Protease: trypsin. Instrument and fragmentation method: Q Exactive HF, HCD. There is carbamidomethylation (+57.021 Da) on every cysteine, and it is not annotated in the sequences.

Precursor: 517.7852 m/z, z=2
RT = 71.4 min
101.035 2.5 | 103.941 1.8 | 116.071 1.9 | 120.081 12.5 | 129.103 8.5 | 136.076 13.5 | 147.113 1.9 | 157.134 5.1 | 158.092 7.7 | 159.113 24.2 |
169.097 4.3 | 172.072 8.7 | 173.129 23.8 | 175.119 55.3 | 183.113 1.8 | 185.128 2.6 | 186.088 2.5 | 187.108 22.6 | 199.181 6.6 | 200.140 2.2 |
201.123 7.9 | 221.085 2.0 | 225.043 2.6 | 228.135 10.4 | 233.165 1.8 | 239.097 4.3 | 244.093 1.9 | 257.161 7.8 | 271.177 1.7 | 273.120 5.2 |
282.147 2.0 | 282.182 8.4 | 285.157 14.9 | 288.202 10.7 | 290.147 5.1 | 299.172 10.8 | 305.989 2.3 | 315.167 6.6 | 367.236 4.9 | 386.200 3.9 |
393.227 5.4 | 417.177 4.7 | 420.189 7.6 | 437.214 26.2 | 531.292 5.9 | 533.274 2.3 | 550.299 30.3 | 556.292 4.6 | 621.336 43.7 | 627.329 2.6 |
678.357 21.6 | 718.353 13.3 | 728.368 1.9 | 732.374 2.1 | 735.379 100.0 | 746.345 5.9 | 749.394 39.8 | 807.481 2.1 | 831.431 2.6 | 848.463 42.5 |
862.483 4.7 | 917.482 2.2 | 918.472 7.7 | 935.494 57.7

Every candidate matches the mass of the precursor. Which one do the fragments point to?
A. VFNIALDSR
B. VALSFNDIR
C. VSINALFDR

Candidate C. b and y ions matched: 2 for A, 3 for B and 9 for C.

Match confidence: 0.99
Fragment assignments: {"175.119": "y1 +R", "290.147": "y2 +D", "437.214": "y3 +F", "550.299": "y4 +L", "621.336": "y5 +A", "735.379": "y6 +N", "848.463": "y7 +I", "935.494": "y8 +S", "187.108": "b2 +VS", "158.092": "y1-NH3", "273.120": "y2-NH3", "420.189": "y3-NH3", "533.274": "y4-NH3", "718.353": "y6-NH3", "831.431": "y7-NH3", "917.482": "y8-H2O", "918.472": "y8-NH3", "169.097": "b2-H2O", "282.182": "b3-H2O", "159.113": "a2", "157.134": "int(AL-CO)", "173.129": "int(SI-CO)", "183.113": "int(SI-H2O)", "185.128": "int(AL)", "186.088": "int(NA)", "200.140": "int(IN-CO)", "201.123": "int(SI)", "228.135": "int(IN)", "299.172": "int(INA)", "315.167": "int(SIN)", "120.081": "F immonium"}